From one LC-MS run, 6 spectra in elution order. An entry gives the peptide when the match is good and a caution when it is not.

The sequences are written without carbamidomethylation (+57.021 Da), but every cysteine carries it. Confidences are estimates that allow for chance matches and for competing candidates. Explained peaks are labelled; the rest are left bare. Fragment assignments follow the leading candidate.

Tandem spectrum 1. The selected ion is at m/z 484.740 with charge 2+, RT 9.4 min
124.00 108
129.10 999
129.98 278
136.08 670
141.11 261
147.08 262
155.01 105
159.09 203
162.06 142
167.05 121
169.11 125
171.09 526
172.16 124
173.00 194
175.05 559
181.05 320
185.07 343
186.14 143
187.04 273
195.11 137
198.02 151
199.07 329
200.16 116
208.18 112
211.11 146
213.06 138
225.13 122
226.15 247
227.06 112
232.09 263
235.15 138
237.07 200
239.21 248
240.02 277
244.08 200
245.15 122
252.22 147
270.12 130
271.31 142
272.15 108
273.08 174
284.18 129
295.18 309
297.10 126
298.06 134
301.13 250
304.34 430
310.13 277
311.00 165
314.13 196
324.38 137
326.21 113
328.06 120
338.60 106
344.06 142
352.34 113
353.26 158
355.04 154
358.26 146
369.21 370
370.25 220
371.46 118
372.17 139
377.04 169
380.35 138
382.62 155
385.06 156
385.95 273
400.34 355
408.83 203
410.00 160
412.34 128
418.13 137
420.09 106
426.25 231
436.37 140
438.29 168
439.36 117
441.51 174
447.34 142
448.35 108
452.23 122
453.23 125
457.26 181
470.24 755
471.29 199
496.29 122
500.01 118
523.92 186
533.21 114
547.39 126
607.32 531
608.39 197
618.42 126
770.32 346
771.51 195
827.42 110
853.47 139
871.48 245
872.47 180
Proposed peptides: unknown

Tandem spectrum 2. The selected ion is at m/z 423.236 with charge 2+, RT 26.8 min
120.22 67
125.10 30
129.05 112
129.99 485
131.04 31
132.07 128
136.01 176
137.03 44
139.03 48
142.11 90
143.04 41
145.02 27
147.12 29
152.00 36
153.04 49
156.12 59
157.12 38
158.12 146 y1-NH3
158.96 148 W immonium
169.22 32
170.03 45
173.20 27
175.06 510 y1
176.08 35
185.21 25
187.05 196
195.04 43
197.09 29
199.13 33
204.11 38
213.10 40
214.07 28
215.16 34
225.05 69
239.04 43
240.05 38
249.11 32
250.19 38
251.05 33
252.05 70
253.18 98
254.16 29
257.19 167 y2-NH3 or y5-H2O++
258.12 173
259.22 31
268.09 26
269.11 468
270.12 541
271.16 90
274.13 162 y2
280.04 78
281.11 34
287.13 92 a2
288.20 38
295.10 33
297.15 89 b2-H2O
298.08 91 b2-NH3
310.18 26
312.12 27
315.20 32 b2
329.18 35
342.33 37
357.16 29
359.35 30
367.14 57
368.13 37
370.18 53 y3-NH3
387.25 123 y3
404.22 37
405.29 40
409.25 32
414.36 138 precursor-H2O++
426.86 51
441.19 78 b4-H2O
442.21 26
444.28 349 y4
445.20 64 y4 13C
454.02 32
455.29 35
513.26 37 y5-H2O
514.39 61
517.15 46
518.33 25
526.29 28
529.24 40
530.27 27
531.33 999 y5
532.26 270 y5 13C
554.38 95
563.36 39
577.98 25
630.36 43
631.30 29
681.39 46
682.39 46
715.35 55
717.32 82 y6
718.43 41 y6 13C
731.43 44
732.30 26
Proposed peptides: {"QWSGLVR": "98%"}
PTMs: none
Theoretical neutral mass: 844.4555 Da
Bond coverage: 6 of 6

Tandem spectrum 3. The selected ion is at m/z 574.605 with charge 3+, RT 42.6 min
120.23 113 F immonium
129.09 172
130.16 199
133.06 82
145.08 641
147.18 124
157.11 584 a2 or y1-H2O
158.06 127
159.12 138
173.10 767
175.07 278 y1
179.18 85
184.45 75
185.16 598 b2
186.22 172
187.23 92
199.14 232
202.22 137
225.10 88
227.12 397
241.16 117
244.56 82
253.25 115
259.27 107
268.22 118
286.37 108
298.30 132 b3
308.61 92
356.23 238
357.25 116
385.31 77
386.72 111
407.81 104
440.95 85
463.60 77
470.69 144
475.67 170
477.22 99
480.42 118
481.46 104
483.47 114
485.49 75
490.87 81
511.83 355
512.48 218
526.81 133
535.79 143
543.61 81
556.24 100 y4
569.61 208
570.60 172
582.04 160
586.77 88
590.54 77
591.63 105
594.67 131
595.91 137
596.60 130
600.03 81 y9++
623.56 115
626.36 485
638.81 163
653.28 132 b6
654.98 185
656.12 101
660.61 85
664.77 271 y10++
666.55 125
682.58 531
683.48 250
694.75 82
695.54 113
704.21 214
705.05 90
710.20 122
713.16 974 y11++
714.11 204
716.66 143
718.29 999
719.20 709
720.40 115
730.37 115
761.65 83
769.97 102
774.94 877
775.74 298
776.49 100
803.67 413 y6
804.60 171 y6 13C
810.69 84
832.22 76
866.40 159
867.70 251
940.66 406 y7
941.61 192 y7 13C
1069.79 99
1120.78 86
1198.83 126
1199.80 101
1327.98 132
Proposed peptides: {"IAIPEEEHSCFSFR": "99%"}
PTMs: only the fixed ones
Theoretical neutral mass: 1720.7879 Da
Bond coverage: 9 of 13

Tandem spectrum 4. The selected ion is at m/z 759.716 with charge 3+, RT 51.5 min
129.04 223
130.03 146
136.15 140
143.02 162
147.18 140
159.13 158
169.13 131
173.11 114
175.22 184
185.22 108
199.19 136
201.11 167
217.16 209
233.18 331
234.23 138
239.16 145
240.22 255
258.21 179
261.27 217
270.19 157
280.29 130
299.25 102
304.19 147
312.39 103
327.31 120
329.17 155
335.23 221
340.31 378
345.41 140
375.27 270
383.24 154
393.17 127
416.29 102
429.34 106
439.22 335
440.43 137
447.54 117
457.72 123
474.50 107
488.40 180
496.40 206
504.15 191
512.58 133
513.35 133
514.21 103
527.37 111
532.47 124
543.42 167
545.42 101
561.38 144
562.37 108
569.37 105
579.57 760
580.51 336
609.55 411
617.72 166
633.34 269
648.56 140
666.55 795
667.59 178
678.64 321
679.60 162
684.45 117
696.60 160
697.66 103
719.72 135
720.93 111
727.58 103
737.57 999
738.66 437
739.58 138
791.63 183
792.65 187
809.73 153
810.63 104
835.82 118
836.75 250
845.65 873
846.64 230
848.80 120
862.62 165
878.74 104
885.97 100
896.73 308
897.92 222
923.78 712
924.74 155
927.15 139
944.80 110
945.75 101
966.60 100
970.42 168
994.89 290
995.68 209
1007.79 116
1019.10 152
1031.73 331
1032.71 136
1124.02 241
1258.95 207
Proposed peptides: no reliable match

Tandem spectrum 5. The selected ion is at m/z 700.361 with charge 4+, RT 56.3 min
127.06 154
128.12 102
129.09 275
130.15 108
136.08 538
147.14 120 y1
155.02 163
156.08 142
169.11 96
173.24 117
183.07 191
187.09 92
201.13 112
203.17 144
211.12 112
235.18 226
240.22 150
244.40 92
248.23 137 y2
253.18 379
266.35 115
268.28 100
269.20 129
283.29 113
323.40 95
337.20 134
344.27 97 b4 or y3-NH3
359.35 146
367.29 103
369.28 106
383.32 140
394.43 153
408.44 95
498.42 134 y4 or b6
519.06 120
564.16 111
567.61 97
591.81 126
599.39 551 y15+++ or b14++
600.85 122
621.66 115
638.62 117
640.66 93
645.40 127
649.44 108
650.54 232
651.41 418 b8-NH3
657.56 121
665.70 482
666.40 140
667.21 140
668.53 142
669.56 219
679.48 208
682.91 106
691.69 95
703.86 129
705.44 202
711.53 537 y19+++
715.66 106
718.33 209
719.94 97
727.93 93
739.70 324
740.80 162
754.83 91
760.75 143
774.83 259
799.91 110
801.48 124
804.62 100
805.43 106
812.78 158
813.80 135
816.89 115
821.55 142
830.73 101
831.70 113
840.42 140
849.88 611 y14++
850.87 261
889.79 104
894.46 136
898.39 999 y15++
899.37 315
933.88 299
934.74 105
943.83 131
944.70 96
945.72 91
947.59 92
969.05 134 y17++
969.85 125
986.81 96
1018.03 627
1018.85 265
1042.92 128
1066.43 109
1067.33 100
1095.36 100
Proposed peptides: {"GGQTGPLGPPAAPPSFRPEDELEHLTK": "85%"}
PTMs: none
Theoretical neutral mass: 2797.4035 Da
Bond coverage: 6 of 26

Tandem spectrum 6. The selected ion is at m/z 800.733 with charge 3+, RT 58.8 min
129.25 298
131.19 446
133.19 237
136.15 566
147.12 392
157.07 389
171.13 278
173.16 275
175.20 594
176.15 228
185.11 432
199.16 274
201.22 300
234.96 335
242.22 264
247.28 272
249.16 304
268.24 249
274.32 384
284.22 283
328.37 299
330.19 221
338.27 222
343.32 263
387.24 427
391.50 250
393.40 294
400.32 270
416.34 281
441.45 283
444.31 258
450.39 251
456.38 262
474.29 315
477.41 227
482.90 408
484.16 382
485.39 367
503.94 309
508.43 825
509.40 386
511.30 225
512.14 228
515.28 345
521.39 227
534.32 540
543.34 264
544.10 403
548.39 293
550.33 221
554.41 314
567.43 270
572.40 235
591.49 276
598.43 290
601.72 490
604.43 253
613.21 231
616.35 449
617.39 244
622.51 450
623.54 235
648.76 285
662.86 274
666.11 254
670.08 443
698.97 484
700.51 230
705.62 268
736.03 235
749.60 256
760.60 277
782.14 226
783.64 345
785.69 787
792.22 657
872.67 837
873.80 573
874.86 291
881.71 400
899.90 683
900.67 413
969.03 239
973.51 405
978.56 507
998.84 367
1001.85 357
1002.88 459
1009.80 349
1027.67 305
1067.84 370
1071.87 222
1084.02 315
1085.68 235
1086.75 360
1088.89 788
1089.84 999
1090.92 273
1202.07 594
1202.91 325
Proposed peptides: no reliable match

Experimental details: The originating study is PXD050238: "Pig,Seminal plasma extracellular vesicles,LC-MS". Source organism: Sus scrofa domesticus. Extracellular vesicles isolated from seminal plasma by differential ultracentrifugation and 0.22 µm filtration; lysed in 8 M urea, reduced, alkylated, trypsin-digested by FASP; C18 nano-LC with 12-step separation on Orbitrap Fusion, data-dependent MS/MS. Conditions of this sample: strain: Yorkshire; material: seminal plasma extracellular vesicles; extract: ultracentrifugation-isolated vesicles, urea lysis, FASP trypsin digest. Protease for the digest: trypsin. Spectra were acquired by HCD fragmentation; the instrument was Orbitrap Fusion. The fragment scans are low resolution (about ±0.5 m/z).